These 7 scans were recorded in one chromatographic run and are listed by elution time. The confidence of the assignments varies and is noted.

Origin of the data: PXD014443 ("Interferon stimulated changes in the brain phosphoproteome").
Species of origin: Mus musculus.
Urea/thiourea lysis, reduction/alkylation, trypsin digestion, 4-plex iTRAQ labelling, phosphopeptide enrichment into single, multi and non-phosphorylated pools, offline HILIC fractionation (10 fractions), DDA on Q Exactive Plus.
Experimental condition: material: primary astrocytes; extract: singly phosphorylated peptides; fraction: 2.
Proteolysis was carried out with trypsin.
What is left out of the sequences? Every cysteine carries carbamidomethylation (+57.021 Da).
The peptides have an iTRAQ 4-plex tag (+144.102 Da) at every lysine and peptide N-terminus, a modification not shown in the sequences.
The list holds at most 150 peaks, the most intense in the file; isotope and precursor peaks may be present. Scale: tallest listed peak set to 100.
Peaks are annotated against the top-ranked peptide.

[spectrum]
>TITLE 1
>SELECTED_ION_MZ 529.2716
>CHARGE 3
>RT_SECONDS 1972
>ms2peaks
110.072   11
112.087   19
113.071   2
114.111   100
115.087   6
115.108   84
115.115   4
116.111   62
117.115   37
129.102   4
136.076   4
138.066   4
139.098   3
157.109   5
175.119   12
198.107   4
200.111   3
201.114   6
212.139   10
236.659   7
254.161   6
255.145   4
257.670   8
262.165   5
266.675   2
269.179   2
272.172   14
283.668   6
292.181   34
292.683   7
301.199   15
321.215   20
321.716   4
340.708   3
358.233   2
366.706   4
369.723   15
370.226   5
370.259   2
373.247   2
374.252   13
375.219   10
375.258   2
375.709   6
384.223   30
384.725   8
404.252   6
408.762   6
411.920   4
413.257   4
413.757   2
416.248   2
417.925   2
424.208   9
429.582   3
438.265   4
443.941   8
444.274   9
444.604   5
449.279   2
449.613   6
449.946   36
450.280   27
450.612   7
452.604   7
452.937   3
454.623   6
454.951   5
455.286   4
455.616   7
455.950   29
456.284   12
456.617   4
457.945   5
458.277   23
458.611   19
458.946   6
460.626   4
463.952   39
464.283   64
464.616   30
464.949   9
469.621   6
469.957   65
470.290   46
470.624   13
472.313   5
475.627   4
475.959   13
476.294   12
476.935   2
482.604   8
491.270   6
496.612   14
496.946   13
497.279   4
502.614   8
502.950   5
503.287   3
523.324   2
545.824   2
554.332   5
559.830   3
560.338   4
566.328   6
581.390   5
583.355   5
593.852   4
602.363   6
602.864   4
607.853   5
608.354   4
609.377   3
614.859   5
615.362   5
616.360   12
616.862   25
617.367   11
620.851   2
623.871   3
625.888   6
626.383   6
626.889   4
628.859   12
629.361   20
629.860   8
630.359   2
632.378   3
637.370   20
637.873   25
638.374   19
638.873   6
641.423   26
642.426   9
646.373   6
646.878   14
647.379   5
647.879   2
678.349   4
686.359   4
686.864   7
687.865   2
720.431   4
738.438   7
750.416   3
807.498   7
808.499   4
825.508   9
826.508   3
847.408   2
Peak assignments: [(175.12, "y1 +R"), (272.17, "y2 +P"), (641.42, "y4 +PK"), (321.22, "y4(2+)"), (358.23, "b2 +RG"), (257.67, "b3(2+) +R"), (157.11, "y1-18"), (254.16, "y2-18"), (255.15, "y2-17"), (807.50, "y6-98"), (404.25, "y6-98(2+)"), (583.36, "b4-98"), (292.18, "b4-98(2+)"), (340.71, "b5-98(2+)"), (847.41, "b6-98"), (424.21, "b6-98(2+)"), (496.61, "prec-98(3+)"), (112.09, "immonium R-17"), (114.11, "reporter"), (115.11, "reporter"), (115.12, "reporter"), (116.11, "reporter"), (117.12, "reporter"), (292.68, "b4-98(2+) isotope"), (321.72, "y4(2+) isotope"), (496.95, "prec-98(3+) isotope"), (497.28, "prec-98(3+) 2nd isotope"), (642.43, "y4 isotope"), (808.50, "y6-98 isotope")]
Peptide: RGRS(ph)PS(ph)PKPR
Estimated probability: 99%
Precursor error: +2.2 ppm
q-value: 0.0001
Measured neutral mass: 1584.793 Da

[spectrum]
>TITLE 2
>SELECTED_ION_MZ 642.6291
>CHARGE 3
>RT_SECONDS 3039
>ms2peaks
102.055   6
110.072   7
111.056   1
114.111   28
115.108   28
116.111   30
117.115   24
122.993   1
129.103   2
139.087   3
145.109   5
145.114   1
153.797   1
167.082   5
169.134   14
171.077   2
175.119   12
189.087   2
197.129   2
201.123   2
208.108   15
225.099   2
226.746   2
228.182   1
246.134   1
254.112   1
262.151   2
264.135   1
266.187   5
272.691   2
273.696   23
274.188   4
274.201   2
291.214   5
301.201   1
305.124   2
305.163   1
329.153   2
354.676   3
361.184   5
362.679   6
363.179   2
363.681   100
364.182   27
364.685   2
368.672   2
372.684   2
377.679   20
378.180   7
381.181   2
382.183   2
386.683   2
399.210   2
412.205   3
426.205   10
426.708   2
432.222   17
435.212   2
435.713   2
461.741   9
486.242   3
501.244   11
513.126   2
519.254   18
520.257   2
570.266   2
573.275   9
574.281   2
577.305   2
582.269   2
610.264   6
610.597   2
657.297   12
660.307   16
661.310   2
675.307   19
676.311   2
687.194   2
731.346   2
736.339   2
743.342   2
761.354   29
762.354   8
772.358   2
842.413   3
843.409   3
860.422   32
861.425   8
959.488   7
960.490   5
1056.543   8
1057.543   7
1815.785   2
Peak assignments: [(175.12, "y1 +R"), (262.15, "y2 +S"), (399.21, "y3 +H"), (486.24, "y4 +S"), (573.28, "y5 +S"), (660.31, "y6 +S"), (761.35, "y7 +T"), (381.18, "y7(2+)"), (860.42, "y8 +V"), (959.49, "y9 +V"), (1056.54, "y10 +P"), (577.31, "y11(2+) +P"), (361.18, "b2 +SE"), (432.22, "b3 +A"), (519.25, "b4 +S"), (743.34, "y7-18"), (842.41, "y8-18"), (501.24, "b4-18"), (675.31, "b6-98"), (772.36, "b7-98"), (169.13, "int PV-28"), (171.08, "int TS-18"), (189.09, "int TS"), (197.13, "int PV"), (201.12, "int VT"), (225.10, "int SH"), (102.06, "immonium E"), (110.07, "immonium H"), (145.11, "intact tag"), (114.11, "reporter"), (115.11, "reporter"), (116.11, "reporter"), (117.12, "reporter"), (520.26, "b4 isotope"), (574.28, "y5 isotope"), (661.31, "y6 isotope"), (676.31, "b6-98 isotope"), (762.35, "y7 isotope"), (843.41, "y8-18 isotope"), (861.43, "y8 isotope"), (960.49, "y9 isotope"), (1057.54, "y10 isotope")]
Peptide: SEASSS(ph)PPVVTSSSHSR
Estimated probability: 85%
Other possibilities: SEASS(ph)SPPVVTSSSHSR, probability 10%
Localization is not certain.
Precursor error: +0.3 ppm
Measured neutral mass: 1924.865 Da

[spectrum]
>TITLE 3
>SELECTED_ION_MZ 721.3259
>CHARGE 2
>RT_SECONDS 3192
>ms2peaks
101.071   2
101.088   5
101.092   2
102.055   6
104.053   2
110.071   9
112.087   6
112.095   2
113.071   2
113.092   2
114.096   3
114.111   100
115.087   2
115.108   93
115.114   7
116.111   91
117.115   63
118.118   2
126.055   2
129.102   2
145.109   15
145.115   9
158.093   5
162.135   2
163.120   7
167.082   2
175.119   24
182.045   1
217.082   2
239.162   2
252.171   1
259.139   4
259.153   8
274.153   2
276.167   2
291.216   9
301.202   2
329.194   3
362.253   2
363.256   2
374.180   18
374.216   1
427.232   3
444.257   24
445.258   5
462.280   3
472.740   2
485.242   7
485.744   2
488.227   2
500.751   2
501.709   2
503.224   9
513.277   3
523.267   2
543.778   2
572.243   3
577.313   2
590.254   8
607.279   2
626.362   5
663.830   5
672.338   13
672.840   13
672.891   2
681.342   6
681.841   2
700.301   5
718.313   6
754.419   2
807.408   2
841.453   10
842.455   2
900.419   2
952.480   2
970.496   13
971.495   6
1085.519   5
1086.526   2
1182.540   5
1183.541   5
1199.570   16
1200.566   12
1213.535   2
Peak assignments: [(175.12, "y1 +R"), (276.17, "y2 +T"), (444.26, "y4 +PA"), (259.15, "b1 +N"), (374.18, "b2 +D"), (503.22, "b3 +E"), (590.25, "b4 +S"), (718.31, "b5 +Q"), (158.09, "y1-17"), (259.14, "y2-17"), (329.19, "y3-18"), (427.23, "y4-17"), (513.28, "y5-98"), (626.36, "y6-98"), (754.42, "y7-98"), (841.45, "y8-98"), (970.50, "y9-98"), (1085.52, "y10-98"), (572.24, "b4-18"), (700.30, "b5-18"), (900.42, "b7-98"), (672.34, "prec-98(2+)"), (217.08, "int ES"), (101.07, "immonium Q"), (102.06, "immonium E"), (112.09, "immonium R-17"), (145.11, "intact tag"), (114.11, "reporter"), (115.11, "reporter"), (115.11, "reporter"), (116.11, "reporter"), (117.12, "reporter"), (118.12, "reporter isotope"), (445.26, "y4 isotope"), (672.84, "prec-98(2+) isotope"), (842.46, "y8-98 isotope"), (971.50, "y9-98 isotope"), (1086.53, "y10-98 isotope")]
Peptide: NDESQLS(ph)PATR
Estimated probability: 99%
Precursor error: +0.3 ppm
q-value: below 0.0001
Measured neutral mass: 1440.637 Da

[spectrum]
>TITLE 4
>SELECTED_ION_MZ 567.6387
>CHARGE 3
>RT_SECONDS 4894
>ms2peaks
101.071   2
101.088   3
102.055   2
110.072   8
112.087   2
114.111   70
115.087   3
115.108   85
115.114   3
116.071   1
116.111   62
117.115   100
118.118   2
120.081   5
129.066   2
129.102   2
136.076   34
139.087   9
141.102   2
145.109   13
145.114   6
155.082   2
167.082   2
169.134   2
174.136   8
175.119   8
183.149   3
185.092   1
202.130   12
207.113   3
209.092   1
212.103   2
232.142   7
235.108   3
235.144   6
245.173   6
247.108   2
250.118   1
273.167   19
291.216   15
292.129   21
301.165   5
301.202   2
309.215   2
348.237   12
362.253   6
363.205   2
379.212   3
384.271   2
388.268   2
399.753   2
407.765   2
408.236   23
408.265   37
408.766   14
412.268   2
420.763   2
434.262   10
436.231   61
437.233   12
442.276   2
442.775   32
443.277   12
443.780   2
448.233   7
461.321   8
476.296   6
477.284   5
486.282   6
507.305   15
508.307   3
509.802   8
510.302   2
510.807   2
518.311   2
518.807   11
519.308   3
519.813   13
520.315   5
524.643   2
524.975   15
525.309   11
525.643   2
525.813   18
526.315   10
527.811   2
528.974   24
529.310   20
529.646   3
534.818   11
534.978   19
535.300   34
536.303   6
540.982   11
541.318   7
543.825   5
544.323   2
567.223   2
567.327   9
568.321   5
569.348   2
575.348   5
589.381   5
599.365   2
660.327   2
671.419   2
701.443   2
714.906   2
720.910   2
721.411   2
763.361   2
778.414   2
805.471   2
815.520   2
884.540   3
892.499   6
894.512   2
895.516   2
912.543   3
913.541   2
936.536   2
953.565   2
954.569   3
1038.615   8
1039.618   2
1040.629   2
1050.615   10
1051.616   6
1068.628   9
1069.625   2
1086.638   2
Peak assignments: [(291.22, "y1 +K"), (348.24, "y2 +G"), (461.32, "y3 +L"), (309.22, "y4(2+) +R"), (815.52, "y6 +PT"), (408.27, "y6(2+)"), (202.13, "b1 +G"), (273.17, "b2 +A"), (436.23, "b3 +Y"), (535.30, "b4 +V"), (701.44, "y5-17"), (399.75, "y6-17(2+)"), (884.54, "y7-98"), (442.78, "y7-98(2+)"), (1068.63, "y9-98"), (534.82, "y9-98(2+)"), (174.14, "a1"), (245.17, "a2"), (408.24, "a3"), (507.31, "a4"), (534.98, "prec-98(3+)"), (167.08, "int PS-18"), (185.09, "int PS"), (207.11, "int AY-28"), (235.11, "int AY"), (112.09, "immonium R-17"), (136.08, "immonium Y"), (145.11, "intact tag"), (114.11, "reporter"), (115.11, "reporter"), (115.11, "reporter"), (116.11, "reporter"), (117.12, "reporter"), (118.12, "reporter isotope"), (408.77, "y6(2+) isotope"), (437.23, "b3 isotope"), (443.28, "y7-98(2+) isotope"), (443.78, "y7-98(2+) 2nd isotope"), (508.31, "a4 isotope"), (536.30, "b4 isotope"), (1069.63, "y9-98 isotope")]
Peptide: GAYVPSS(ph)PTRLGK
Estimated probability: 98%
Precursor error: +2.4 ppm
Measured neutral mass: 1699.894 Da

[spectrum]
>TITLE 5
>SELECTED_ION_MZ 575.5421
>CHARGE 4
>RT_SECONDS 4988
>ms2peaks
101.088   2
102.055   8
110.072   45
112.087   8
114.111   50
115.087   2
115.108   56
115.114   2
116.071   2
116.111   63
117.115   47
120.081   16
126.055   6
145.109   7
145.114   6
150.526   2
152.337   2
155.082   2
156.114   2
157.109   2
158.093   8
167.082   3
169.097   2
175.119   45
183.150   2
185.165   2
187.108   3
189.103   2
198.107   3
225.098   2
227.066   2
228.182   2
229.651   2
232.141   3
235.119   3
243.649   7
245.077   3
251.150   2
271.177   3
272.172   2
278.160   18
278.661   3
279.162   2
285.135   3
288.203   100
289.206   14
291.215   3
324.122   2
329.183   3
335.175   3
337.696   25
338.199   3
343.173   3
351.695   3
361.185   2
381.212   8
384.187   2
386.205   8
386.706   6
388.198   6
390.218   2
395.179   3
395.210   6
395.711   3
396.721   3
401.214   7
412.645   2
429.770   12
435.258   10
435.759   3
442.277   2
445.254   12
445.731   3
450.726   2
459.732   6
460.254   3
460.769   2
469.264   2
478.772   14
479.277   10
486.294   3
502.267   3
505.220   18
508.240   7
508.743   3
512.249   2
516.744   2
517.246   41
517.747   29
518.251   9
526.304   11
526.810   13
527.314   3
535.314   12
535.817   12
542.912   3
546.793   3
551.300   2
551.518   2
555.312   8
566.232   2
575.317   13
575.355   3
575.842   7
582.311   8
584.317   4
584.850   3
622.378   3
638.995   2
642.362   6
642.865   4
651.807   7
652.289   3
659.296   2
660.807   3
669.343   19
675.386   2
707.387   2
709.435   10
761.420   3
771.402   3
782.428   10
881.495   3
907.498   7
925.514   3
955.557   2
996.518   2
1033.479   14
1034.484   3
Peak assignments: [(175.12, "y1 +R"), (288.20, "y2 +L"), (460.25, "y4 +GD"), (435.26, "y6(2+) +HK"), (478.77, "y7(2+) +S"), (535.31, "y8(2+) +I"), (584.85, "y9(2+) +V"), (642.36, "y10(2+) +D"), (486.29, "b3 +RQG"), (243.65, "b3(2+)"), (566.23, "b8(2+)"), (157.11, "y1-18"), (158.09, "y1-17"), (271.18, "y2-17"), (386.21, "y3-17"), (526.30, "y8-18(2+)"), (469.26, "b3-17"), (555.31, "b4-98"), (278.16, "b4-98(2+)"), (351.70, "b5-98(2+)"), (395.21, "b6-98(2+)"), (459.73, "b7-98(2+)"), (1033.48, "b8-98"), (517.25, "b8-98(2+)"), (225.10, "int SH"), (227.07, "int ED-18"), (245.08, "int ED"), (445.25, "int KGD"), (582.31, "int HKGD"), (102.06, "immonium E"), (110.07, "immonium H"), (112.09, "immonium R-17"), (120.08, "immonium F"), (145.11, "intact tag"), (114.11, "reporter"), (115.11, "reporter"), (115.11, "reporter"), (116.11, "reporter"), (117.12, "reporter"), (278.66, "b4-98(2+) isotope"), (279.16, "b4-98(2+) 2nd isotope"), (289.21, "y2 isotope"), (395.71, "b6-98(2+) isotope"), (435.76, "y6(2+) isotope"), (479.28, "y7(2+) isotope"), (517.75, "b8-98(2+) isotope"), (518.25, "b8-98(2+) 2nd isotope"), (526.81, "y8-18(2+) isotope"), (527.31, "y8-18(2+) 2nd isotope"), (535.82, "y8(2+) isotope"), (642.87, "y10(2+) isotope"), (1034.48, "b8-98 isotope")]
Peptide: RQGS(ph)FSEDVISHKGDLR
Estimated probability: 98%
Precursor error: +1.4 ppm
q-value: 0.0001
Measured neutral mass: 2298.139 Da

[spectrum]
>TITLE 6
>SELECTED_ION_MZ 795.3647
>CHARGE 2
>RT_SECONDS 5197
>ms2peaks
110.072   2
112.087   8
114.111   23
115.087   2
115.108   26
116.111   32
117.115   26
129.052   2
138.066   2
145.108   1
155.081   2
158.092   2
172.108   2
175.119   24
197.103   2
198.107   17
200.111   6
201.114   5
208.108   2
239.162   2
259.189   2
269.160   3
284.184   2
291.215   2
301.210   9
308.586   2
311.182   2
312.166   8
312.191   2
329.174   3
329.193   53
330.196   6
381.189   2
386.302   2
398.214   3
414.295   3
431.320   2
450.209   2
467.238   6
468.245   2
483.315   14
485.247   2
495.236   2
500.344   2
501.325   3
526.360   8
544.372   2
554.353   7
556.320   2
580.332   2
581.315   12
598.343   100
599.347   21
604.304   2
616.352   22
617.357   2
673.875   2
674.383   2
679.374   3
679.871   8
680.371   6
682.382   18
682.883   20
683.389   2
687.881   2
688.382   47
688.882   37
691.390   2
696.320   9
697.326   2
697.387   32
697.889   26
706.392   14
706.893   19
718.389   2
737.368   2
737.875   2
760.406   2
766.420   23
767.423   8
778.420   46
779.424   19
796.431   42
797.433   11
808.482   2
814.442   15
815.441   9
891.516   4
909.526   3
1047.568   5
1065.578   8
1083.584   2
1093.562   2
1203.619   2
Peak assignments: [(175.12, "y1 +R"), (329.19, "y3 +PG"), (301.21, "b1 +R"), (414.30, "b2 +I"), (696.32, "b4 +S(ph)D"), (158.09, "y1-17"), (311.18, "y3-18"), (312.17, "y3-17"), (398.21, "y4-98"), (485.25, "y5-98"), (483.32, "b3-98"), (598.34, "b4-98"), (808.48, "b6-98"), (909.53, "b7-98"), (386.30, "a2"), (312.19, "int PLT"), (112.09, "immonium R-17"), (145.11, "intact tag"), (114.11, "reporter"), (115.11, "reporter"), (116.11, "reporter"), (117.12, "reporter"), (330.20, "y3 isotope"), (599.35, "b4-98 isotope"), (697.33, "b4 isotope")]
Peptide: RIS(ph)DPLTSS(ph)PGR
Estimated probability: 95%
Precursor error: +0.9 ppm
Measured neutral mass: 1588.715 Da

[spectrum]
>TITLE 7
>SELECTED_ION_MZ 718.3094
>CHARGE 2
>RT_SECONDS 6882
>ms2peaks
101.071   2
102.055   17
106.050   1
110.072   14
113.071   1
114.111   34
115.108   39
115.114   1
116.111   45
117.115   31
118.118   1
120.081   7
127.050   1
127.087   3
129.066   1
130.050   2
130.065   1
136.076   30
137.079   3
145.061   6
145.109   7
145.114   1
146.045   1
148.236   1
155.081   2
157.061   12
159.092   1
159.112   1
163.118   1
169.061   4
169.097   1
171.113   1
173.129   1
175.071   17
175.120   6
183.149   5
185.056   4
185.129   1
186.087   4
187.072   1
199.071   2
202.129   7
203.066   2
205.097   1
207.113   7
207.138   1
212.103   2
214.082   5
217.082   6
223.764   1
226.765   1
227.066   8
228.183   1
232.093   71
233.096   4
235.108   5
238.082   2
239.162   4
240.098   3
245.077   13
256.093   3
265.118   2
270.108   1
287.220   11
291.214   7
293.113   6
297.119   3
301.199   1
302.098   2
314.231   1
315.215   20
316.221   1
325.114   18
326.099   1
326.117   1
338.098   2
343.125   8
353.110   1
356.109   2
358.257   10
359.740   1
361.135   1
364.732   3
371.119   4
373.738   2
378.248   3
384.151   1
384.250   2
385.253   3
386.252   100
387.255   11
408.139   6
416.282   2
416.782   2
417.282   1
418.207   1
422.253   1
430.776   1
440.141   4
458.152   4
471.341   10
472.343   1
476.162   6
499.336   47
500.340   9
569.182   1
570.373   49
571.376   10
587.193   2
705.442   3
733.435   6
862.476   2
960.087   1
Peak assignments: [(202.13, "b1 +G"), (315.22, "b2 +I"), (386.25, "b3 +A"), (499.34, "b4 +I"), (570.37, "b5 +A"), (733.44, "b6 +Y"), (862.48, "b7 +E"), (175.07, "y2-98"), (232.09, "y3-98"), (361.14, "y4-98"), (476.16, "y5-98"), (287.22, "a2"), (358.26, "a3"), (471.34, "a4"), (705.44, "a6"), (127.05, "int GS-18"), (145.06, "int GS"), (169.06, "int EG-18"), (185.13, "int IA"), (187.07, "int EG"), (207.11, "int AY-28"), (217.08, "int ED-28"), (227.07, "int ED-18"), (235.11, "int AY"), (245.08, "int ED"), (265.12, "int YE-28"), (293.11, "int YE"), (302.10, "int DEG"), (408.14, "int YED"), (102.06, "immonium E"), (136.08, "immonium Y"), (145.11, "intact tag"), (114.11, "reporter"), (115.11, "reporter"), (115.11, "reporter"), (116.11, "reporter"), (117.12, "reporter"), (118.12, "reporter isotope"), (137.08, "immonium Y isotope"), (233.10, "y3-98 isotope"), (316.22, "b2 isotope"), (387.26, "b3 isotope"), (472.34, "a4 isotope"), (500.34, "b4 isotope"), (571.38, "b5 isotope")]
Peptide: GIAIAYEDEGSS(ph)
Estimated probability: 60%
Other possibilities: GIAIAYEDEGS(ph)S, probability 40%
Localization is not certain.
Measured neutral mass: 1434.604 Da